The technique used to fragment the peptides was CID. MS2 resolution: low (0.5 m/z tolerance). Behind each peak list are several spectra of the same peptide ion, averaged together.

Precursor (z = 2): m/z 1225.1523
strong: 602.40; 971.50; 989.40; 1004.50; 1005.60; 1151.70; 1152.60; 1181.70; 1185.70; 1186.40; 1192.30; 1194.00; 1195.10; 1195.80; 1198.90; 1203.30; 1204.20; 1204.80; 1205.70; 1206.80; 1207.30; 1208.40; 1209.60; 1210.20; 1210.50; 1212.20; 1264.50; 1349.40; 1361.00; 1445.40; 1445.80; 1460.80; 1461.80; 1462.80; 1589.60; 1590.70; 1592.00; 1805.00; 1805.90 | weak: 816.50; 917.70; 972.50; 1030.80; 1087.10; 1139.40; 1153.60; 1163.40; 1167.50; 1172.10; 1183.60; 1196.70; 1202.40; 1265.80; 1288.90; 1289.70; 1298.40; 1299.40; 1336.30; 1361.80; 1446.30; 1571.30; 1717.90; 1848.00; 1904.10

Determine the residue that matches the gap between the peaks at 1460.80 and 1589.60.
Delta = 128.80; match: glutamate (E) (residue mass 129.04).

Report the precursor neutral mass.
It is 2448.290 Da, since (m/z − 1.00728) × 2 gives that value.

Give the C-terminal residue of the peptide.
Arginine, written R.

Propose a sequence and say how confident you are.
EFIGVVSQEPVLFSTTIAENIR [99%]

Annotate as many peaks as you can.
1460.80 y13, 1461.80 y13+i, 1004.50 y9, 602.40 y5, 1151.70 y10, 1805.00 y16, 1264.50 y11, 1589.60 y14, 1805.90 y16+i, 989.40 b9, 1590.70 y14+i, 1185.70 b11, 1152.60 y10+i, 971.50 b9-H2O, 1005.60 y9+i, 1445.80 b13, 1717.90 y15, 1030.80 y19^2, 1848.00 b17, 1087.10 y20^2, 816.50 y7, 1904.10 y17, 1167.50 b11-H2O, 917.70 y8

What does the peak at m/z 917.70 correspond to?
The signal at m/z 917.70 is annotated y8: the last 8 residues (TTIAENIR), charge 1+.

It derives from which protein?
Phosphatidylcholine translocator ABCB4 (Abcb4, Q08201), residues 467 to 488.

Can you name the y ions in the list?
y5, y7, y8, y9, y10, y11, y13, y14, y15, y16, y17, y19 and y20.

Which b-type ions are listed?
b9, b11, b13 and b17.